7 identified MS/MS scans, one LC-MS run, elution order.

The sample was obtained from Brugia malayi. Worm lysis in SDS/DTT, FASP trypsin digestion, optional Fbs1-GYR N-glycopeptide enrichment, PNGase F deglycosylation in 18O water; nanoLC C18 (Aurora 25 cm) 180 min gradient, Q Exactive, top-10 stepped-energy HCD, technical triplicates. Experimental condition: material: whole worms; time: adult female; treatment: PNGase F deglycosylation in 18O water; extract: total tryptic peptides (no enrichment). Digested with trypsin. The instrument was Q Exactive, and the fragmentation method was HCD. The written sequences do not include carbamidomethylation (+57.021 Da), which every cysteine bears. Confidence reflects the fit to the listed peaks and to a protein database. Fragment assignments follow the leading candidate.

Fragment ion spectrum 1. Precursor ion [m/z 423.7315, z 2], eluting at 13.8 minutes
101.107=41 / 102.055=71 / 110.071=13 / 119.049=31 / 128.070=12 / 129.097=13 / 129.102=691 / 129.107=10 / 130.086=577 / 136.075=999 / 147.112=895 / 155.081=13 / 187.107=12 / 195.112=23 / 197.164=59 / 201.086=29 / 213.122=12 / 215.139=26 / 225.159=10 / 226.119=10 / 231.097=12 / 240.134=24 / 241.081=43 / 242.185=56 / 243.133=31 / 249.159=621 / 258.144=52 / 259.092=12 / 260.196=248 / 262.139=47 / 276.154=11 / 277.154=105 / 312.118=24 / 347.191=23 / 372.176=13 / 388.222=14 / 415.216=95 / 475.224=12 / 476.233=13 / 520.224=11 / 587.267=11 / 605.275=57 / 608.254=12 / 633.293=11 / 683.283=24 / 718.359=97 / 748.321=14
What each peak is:
* 147.11 = y1+
* 276.15 = y2+
* 347.19 = y3+
* 476.23 = y4+
* 605.28 = y5+
* 718.36 = y6+
* 242.19 = b2+
* 129.10 = y1-H2O+
* 130.09 = y1-NH3+
* 258.14 = y2-H2O+
* 587.27 = y5-H2O+
* 225.16 = b2-NH3+
* 277.15 = b5-H2O++
* 101.11 = a1+
* 415.22 = prec-NH3++
* 372.18 = int. LEE
* 102.06 = imm. E
First choice: KLEEAEK - secure, 99%
Modifications: none
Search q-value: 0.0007

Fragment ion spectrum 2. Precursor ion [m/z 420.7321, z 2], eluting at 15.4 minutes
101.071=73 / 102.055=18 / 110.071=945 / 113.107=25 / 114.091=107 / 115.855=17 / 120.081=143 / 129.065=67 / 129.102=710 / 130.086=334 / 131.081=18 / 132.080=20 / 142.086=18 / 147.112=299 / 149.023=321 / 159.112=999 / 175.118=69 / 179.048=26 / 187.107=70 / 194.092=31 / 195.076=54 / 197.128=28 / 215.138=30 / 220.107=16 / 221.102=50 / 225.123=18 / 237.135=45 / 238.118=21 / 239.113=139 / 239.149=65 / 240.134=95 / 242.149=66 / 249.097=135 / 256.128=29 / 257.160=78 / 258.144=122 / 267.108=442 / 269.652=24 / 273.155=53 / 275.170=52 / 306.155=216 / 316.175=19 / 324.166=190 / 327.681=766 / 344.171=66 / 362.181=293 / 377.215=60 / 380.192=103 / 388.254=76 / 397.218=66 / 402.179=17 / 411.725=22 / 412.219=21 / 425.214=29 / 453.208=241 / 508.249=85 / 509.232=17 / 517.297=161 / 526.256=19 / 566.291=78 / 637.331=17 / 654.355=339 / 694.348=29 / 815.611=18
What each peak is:
* 147.11 = y1+
* 275.17 = y2+
* 388.25 = y3+
* 517.30 = y4+
* 654.36 = y5+
* 327.68 = y5++
* 377.22 = y6++
* 187.11 = b2+
* 324.17 = b3+
* 453.21 = b4+
* 566.29 = b5+
* 694.35 = b6+
* 129.10 = y1-H2O+
* 130.09 = y1-NH3+
* 257.16 = y2-H2O+
* 258.14 = y2-NH3+
* 637.33 = y5-NH3+
* 306.16 = b3-H2O+
* 159.11 = a2+
* 425.21 = a4+
* 411.73 = prec-H2O++
* 412.22 = prec-NH3++
* 237.14 = int. VH
* 239.11 = int. HE-CO
* 242.15 = int. LQ
* 249.10 = int. HE-H2O
* 267.11 = int. HE
* 362.18 = int. HEL-H2O
* 380.19 = int. HEL
* 508.25 = int. HELQ
* 101.07 = imm. Q
* 102.06 = imm. E
* 110.07 = imm. H
First choice: SVHELQK - secure, 99%
Modifications: none
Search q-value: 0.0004

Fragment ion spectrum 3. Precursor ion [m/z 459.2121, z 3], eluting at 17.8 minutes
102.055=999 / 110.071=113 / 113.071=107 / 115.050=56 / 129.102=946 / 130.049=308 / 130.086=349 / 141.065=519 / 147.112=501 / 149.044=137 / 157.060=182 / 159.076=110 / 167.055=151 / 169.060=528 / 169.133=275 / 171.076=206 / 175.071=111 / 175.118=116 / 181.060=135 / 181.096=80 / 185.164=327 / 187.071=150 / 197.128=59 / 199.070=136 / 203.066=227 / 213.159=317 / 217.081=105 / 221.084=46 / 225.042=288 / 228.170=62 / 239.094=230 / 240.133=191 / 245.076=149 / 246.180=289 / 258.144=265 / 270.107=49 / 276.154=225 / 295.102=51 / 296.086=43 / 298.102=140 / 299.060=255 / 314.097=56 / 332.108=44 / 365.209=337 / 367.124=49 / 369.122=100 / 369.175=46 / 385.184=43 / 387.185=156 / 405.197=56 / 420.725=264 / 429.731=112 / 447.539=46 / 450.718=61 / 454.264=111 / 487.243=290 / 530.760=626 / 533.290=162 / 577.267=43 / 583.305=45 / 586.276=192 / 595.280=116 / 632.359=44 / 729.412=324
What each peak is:
* 147.11 = y1+
* 276.15 = y2+
* 405.20 = y3+
* 533.29 = y4+
* 632.36 = y5+
* 729.41 = y6+
* 365.21 = y6++
* 429.73 = y7++
* 487.24 = y8++
* 530.76 = y9++
* 595.28 = y10++
* 187.07 = b2+
* 129.10 = y1-H2O+
* 130.09 = y1-NH3+
* 258.14 = y2-H2O+
* 387.19 = y3-H2O+
* 420.73 = y7-H2O++
* 586.28 = y10-H2O++
* 169.06 = b2-H2O+
* 298.10 = b3-H2O+
* 102.06 = a1+
* 159.08 = a2+
* 169.13 = int. PV-CO
* 175.07 = int. SD-CO
* 197.13 = int. PV
* 199.07 = int. ES-H2O
* 203.07 = int. SD
* 217.08 = int. ES
* 228.17 = int. VK
* 245.08 = int. DE
* 314.10 = int. ESD-H2O
* 332.11 = int. ESD
* 454.26 = int. EPVK
* 583.31 = int. PVKEE
First choice: EGESDEPVKEEK - secure, 99%
Modifications: none
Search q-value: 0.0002
Organism: Brugia malayi

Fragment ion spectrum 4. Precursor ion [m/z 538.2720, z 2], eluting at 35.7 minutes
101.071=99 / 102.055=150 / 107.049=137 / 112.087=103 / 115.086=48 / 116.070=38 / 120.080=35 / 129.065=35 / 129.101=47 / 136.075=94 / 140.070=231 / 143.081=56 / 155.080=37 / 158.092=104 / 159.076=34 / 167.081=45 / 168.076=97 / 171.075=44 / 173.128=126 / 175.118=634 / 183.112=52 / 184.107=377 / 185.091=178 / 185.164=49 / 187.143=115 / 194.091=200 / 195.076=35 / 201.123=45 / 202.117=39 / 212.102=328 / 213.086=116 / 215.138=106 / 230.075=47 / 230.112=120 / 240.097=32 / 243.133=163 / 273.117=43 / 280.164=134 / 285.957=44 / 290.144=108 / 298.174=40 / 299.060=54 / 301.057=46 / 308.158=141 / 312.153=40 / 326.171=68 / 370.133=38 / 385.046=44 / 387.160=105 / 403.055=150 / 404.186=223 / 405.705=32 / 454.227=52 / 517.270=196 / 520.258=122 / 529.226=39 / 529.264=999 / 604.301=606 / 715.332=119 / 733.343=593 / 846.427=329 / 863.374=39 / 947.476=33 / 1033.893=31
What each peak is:
* 175.12 = y1+
* 290.14 = y2+
* 404.19 = y3+
* 517.27 = y4+
* 604.30 = y5+
* 733.34 = y6+
* 846.43 = y7+
* 947.48 = y8+
* 230.11 = b2+
* 158.09 = y1-NH3+
* 273.12 = y2-NH3+
* 387.16 = y3-NH3+
* 715.33 = y6-H2O+
* 212.10 = b2-H2O+
* 213.09 = b2-NH3+
* 326.17 = b3-NH3+
* 454.23 = b4-H2O+
* 101.07 = a1+
* 202.12 = a2+
* 529.26 = prec-H2O++
* 173.13 = int. SL-CO
* 183.11 = int. SL-H2O
* 187.14 = int. TI-CO
* 201.12 = int. SL
* 215.14 = int. TI
* 230.08 = int. ND
* 243.13 = int. IE
* 102.06 = imm. E
* 112.09 = imm. R-NH3
First choice: QTIESLNDR - secure, 99%
Modifications: none
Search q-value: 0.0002

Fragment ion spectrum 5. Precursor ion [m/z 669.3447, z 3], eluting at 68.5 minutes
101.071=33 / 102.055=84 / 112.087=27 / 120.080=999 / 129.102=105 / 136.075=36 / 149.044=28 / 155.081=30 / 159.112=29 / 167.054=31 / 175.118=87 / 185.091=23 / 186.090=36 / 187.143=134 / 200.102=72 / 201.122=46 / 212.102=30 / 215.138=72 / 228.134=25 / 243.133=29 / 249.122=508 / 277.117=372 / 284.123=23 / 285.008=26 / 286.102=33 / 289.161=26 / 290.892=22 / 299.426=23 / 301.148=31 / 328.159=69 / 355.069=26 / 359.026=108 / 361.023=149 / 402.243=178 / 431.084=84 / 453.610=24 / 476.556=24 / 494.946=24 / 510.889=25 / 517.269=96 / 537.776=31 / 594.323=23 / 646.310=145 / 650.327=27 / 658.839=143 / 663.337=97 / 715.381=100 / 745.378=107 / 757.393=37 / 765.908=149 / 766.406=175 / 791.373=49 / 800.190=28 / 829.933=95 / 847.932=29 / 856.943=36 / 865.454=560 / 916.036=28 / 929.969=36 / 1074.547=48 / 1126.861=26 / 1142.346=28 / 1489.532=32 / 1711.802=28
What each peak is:
* 175.12 = y1+
* 289.16 = y2+
* 402.24 = y3+
* 517.27 = y4+
* 646.31 = y5+
* 745.38 = y6+
* 1074.55 = y9+
* 537.78 = y9++
* 594.32 = y10++
* 658.84 = y11++
* 715.38 = y12++
* 765.91 = y13++
* 829.93 = y14++
* 865.45 = y15++
* 929.97 = y16++
* 277.12 = b2+
* 650.33 = y11-NH3++
* 757.39 = y13-NH3++
* 856.94 = y15-NH3++
* 249.12 = a2+
* 663.34 = prec-H2O+++
* 187.14 = int. TI-CO
* 200.10 = int. AQ
* 201.12 = int. LS
* 215.14 = int. TI
* 228.13 = int. LN
* 243.13 = int. IE
* 301.15 = int. AQT
* 101.07 = imm. Q
* 102.06 = imm. E
* 112.09 = imm. R-NH3
* 120.08 = imm. F
* 766.41 = y13++ M+1
First choice: FEAQTIELSNKVEDLNR - secure, 99%
Modifications: none
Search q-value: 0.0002
Organism: Brugia malayi

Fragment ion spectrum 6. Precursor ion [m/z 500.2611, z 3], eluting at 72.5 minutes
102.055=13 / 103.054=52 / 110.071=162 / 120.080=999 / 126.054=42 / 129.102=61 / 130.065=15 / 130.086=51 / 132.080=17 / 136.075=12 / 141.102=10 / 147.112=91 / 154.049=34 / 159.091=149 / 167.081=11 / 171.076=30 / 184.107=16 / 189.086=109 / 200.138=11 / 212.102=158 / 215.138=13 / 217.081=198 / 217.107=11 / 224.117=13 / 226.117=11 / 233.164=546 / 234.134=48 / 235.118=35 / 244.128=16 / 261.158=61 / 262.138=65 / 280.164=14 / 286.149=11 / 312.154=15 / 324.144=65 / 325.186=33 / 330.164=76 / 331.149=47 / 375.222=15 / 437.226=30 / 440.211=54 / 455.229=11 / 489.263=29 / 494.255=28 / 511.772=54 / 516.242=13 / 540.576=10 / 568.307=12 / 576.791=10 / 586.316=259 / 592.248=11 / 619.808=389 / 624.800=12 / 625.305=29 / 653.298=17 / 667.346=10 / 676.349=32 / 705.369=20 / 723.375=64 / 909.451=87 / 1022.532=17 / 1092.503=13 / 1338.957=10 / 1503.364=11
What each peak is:
* 147.11 = y1+
* 262.14 = y2+
* 375.22 = y3+
* 489.26 = y4+
* 586.32 = y5+
* 723.38 = y6+
* 909.45 = y7+
* 455.23 = y7++
* 1022.53 = y8+
* 511.77 = y8++
* 619.81 = y10++
* 676.35 = y11++
* 261.16 = b2+
* 129.10 = y1-H2O+
* 130.09 = y1-NH3+
* 244.13 = y2-H2O+
* 568.31 = y5-H2O+
* 705.37 = y6-H2O+
* 667.35 = y11-H2O++
* 233.16 = a2+
* 494.26 = prec-H2O+++
* 184.11 = int. PN-CO
* 189.09 = int. SE-CO
* 212.10 = int. PN
* 217.08 = int. SE
* 235.12 = int. HP
* 312.15 = int. ISE-H2O
* 324.14 = int. WH
* 325.19 = int. PNI
* 330.16 = int. ISE
* 437.23 = int. IWH
* 440.21 = int. PNID
* 516.24 = int. SEIW
* 102.06 = imm. E
* 110.07 = imm. H
* 120.08 = imm. F
* 159.09 = imm. W
First choice: FISEIWHPNIDK - secure, 99%
Modifications: none
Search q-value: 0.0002
Organism: Brugia malayi

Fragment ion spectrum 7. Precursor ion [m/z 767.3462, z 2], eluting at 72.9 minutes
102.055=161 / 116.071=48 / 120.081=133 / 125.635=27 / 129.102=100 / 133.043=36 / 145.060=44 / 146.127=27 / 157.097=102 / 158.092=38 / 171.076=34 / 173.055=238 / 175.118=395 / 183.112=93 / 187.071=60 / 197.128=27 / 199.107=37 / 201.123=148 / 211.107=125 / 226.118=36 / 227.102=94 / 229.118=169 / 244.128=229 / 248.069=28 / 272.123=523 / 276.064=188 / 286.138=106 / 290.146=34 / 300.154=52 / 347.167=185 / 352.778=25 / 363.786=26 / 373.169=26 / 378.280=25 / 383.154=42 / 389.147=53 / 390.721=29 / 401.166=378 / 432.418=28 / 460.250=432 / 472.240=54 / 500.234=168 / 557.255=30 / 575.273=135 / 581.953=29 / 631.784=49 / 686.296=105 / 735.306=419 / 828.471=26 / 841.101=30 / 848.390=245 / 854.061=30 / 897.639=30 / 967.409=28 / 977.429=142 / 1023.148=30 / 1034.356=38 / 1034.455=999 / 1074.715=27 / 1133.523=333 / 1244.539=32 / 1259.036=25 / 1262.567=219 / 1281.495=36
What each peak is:
* 175.12 = y1+
* 290.15 = y2+
* 347.17 = y3+
* 460.25 = y4+
* 575.27 = y5+
* 735.31 = y6+
* 848.39 = y7+
* 977.43 = y8+
* 1034.46 = y9+
* 1133.52 = y10+
* 1262.57 = y11+
* 631.78 = y11++
* 173.06 = b2+
* 272.12 = b3+
* 401.17 = b4+
* 500.23 = b5+
* 557.26 = b6+
* 686.30 = b7+
* 1244.54 = b12+
* 158.09 = y1-NH3+
* 383.15 = b4-H2O+
* 145.06 = a2+
* 244.13 = a3+
* 373.17 = a4+
* 472.24 = a5+
* 129.10 = int. GV-CO
* 157.10 = int. GV
* 187.07 = int. GE
* 201.12 = int. VE-CO
* 211.11 = int. VE-H2O
* 229.12 = int. VE
* 248.07 = int. CD-CO
* 276.06 = int. CD
* 286.14 = int. GVE
* 300.15 = int. GEI
* 389.15 = int. ICD
* 102.06 = imm. E
* 133.04 = imm. C(cam)
First choice: DGVEVGEICDLGDR - secure, 99%
Modifications: only the fixed ones
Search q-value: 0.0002
Organism: Brugia malayi